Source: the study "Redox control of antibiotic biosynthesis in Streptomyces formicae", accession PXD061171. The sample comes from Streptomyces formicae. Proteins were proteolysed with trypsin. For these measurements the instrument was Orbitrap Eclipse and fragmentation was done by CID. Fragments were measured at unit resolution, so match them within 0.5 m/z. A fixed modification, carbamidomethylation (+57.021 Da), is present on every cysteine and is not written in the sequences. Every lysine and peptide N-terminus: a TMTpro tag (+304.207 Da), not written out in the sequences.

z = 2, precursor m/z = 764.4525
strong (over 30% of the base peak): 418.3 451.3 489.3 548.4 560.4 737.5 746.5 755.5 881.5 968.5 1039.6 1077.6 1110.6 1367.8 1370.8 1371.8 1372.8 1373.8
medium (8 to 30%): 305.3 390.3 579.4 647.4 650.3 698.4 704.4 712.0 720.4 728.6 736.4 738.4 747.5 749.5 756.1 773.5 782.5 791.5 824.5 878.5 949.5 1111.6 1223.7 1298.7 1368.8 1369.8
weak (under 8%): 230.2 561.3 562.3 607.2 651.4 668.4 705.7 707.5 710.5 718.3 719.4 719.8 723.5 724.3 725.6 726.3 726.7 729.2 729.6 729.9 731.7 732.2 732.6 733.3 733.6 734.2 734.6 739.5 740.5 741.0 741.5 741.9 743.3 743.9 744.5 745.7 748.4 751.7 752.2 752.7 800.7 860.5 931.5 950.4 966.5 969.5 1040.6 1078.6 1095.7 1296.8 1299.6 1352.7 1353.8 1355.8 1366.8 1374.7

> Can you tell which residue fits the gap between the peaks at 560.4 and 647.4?
Measured gap 87.0 versus residue mass 87.0: a match to serine (S).

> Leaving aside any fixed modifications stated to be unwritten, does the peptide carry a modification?
No modification to report.

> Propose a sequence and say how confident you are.
LAASGSSAQK (confident)

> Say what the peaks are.
ion	m/z
a1	390.3
b1	418.3
y1	451.3
b2	489.3
b3	560.4
y2-NH3	562.3
y2	579.4
b4	647.4
y3	650.3
y3+i	651.4
b5	704.4
y4-NH3	720.4
y4	737.5
y4+i	738.4
p-H2O(2+)	755.5
b6-H2O	773.5
b6	791.5
y5	824.5
b7-H2O	860.5
b7	878.5
y6	881.5
b8-H2O	931.5
b8	949.5
b8+i	950.4
y7	968.5
y7+i	969.5
y8	1039.6
y8+i	1040.6
b9	1077.6
b9+i	1078.6
y9	1110.6
y9+i	1111.6

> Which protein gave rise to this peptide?
Phosphate-binding protein (KY5_3809, A0A291QBG6), residues 57 to 66.

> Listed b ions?
b1, b2, b3, b4, b5, b6, b7, b8 and b9.

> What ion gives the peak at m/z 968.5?
The peak at m/z 968.5 is y7: the last 7 residues (SGSSAQK), charge 1+.